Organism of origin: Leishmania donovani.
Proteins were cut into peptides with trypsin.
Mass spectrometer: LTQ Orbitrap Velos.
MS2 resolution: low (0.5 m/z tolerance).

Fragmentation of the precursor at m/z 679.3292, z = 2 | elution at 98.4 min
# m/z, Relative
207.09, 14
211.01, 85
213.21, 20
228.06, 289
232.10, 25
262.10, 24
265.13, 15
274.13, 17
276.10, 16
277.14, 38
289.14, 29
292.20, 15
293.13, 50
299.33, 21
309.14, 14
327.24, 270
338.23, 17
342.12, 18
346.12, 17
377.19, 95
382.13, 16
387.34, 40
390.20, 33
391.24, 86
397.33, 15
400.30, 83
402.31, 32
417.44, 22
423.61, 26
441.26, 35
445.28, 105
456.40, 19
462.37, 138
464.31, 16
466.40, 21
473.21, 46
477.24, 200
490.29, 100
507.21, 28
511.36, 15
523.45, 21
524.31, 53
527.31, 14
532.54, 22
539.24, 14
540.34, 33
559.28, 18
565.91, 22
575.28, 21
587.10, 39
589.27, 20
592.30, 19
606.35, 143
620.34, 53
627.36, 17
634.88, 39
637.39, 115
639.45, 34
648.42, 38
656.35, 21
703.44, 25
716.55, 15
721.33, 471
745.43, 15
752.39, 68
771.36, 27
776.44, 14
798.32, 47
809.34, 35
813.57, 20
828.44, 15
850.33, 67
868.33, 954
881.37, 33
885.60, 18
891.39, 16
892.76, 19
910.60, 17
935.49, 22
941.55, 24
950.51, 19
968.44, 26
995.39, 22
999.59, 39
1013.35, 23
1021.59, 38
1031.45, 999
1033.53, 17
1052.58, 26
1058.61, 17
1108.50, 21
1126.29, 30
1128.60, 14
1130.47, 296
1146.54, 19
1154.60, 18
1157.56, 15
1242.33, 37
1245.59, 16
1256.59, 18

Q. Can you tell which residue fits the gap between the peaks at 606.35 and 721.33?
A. The step is 114.98; aspartate (D) has residue mass 115.03 and matches it.

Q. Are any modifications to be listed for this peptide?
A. None to report.

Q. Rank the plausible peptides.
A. INVYFDESTGGR (confidence 99%)

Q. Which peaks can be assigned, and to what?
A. 211.01 [b2-17] | 228.06 [b2] | 232.10 [y2] | 289.14 [y3] | 299.33 [a3] | 327.24 [b3] | 390.20 [y4] | 462.37 [a4] | 473.21 [b4-17] | 477.24 [y5] | 490.29 [b4] | 565.91 [y10(2+)] | 606.35 [y6] | 620.34 [b5-17] | 637.39 [b5] | 721.33 [y7] | 752.39 [b6] | 850.33 [y8-18] | 868.33 [y8] | 881.37 [b7] | 968.44 [b8] | 1013.35 [y9-18] | 1031.45 [y9] | 1108.50 [b10-18] | 1130.47 [y10]

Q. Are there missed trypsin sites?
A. Count: 0.